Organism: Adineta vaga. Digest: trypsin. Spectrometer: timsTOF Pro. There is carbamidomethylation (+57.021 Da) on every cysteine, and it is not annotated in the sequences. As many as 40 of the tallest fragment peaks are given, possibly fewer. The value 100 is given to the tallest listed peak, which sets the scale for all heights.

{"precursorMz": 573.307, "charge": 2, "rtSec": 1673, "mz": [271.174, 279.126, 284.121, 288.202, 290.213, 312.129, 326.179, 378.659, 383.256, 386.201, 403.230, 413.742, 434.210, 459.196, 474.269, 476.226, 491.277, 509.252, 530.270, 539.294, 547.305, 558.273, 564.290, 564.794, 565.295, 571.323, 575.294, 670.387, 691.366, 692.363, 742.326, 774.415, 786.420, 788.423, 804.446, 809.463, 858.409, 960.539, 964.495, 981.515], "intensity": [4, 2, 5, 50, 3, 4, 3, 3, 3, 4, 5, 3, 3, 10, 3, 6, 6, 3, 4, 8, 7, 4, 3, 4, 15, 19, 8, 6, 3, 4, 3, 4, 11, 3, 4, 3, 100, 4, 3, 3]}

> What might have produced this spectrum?
FGDRVPADIR
Match confidence: confident
Other candidates: -

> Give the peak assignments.
- 288.202: y2
- 403.230: y3
- 474.269: y4
- 571.323: y5
- 670.387: y6
- 413.742: y7^2
- 476.226: b4
- 575.294: b5
- 858.409: b8
- 271.174: y2-17
- 386.201: y3-17
- 809.463: y7-17
- 981.515: y9-17
- 459.196: b4-17
- 558.273: b5-17
- 564.794: prec-17^2

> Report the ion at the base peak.
Assignment for m/z 858.409: b8, i.e. the first 8 residues (FGDRVPAD), charge 1+.

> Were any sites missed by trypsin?
1 in total, after R4.

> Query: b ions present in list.
b4, b5 and b8.